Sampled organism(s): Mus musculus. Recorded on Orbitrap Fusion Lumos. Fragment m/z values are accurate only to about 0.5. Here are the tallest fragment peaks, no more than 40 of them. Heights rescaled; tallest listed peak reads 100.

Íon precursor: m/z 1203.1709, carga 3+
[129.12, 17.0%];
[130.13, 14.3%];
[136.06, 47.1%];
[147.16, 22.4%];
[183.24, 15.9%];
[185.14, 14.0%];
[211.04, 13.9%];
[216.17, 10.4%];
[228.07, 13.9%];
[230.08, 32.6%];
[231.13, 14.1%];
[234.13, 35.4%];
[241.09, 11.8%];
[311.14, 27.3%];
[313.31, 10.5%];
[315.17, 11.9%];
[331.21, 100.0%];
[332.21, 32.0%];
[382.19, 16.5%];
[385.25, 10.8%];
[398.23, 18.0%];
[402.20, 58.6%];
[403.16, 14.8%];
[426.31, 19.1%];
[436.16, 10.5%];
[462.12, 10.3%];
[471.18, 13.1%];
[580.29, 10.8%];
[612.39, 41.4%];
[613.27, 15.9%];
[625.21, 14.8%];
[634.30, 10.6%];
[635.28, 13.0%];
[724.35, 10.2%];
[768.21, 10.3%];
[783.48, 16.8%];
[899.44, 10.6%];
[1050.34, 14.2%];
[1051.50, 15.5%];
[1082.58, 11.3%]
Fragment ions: -
ID: unidentified